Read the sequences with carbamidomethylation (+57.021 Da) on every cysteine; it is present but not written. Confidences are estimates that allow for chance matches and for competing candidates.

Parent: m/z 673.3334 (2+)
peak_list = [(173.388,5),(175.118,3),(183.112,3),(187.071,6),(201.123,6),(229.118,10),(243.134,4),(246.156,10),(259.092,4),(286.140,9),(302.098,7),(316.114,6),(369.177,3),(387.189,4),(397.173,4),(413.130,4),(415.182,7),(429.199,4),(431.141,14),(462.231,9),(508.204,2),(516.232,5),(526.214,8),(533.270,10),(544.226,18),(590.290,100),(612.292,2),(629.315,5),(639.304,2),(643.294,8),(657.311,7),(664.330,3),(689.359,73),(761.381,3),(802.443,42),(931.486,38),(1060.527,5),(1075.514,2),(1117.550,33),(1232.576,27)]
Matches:
- IDGEELVGASEAR (firm)
PTMs: none
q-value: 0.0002
Observed mass: 1344.652 Da
Stretches of unproven order: S10-E11
Ions assigned:
175.118  y1
187.071  internal GE
201.123  a2
229.118  b2
243.134  internal EL
246.156  y2
259.092  internal EE
286.140  b3
302.098  internal DGE
316.114  internal GEE
387.189  a4
397.173  b4-H2O
415.182  b4
429.199  internal GEEL
431.141  internal DGEE
462.231  y4
516.232  a5
526.214  b5-H2O
533.270  y5
544.226  b5
590.290  y6
629.315  a6
639.304  b6-H2O
657.311  b6
664.330  p-H2O++
689.359  y7
802.443  y8
931.486  y9
1060.527  y10
1117.550  y11
1232.576  y12

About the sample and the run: Species sampled: Ferrimicrobium acidiphilum DSM 19497. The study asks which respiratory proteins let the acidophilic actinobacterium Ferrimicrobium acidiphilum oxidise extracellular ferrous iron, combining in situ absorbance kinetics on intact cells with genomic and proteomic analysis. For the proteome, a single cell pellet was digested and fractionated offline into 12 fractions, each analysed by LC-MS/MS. Digestion of the proteins employed trypsin. Setup: Orbitrap Fusion, HCD.